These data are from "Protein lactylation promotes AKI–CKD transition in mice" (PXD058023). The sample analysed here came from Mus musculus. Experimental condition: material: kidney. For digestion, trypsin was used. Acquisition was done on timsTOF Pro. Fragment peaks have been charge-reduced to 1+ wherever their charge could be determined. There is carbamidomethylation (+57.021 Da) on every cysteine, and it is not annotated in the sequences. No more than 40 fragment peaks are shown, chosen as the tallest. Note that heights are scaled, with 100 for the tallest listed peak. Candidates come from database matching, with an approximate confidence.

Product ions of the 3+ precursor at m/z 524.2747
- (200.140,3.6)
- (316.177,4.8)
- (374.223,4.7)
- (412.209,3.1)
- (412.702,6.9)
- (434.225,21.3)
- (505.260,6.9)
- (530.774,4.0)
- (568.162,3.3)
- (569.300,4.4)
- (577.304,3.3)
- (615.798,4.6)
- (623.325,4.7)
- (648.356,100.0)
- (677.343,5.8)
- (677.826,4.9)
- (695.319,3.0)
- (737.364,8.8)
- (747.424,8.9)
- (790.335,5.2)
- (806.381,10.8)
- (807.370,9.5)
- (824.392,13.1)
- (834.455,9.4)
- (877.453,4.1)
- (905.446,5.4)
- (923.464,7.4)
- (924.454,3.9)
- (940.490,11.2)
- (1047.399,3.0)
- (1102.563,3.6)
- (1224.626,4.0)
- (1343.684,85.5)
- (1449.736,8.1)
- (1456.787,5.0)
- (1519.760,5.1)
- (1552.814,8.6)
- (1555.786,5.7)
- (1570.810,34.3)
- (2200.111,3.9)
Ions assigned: y4 (434.23), y5 (648.36), y6 (747.42), y6 2+ (374.22), y7 (834.46), y11 2+ (615.80), y12 (1343.68), y13 (1456.79), b7 (737.36), b8 (824.39), b8 2+ (412.70), b9 (923.46), b10 2+ (569.30), b11 (1224.63), b8-H2O (806.38), b8-NH3 (807.37), b9-H2O (905.45), a2 (200.14), precursor (1570.81)
Best match: NIIHGSDSVK[hydroxyisobutyryl]SAEK (confidence 0.90)
Modified residues: hydroxyisobutyrylation on K10; Mass error: +1.5 ppm; Bonds covered: 8 of 13; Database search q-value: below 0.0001; Protein: Nucleoside diphosphate kinase A (Nme1, P15532); Location: 115-128; Measured neutral mass: 1569.802 Da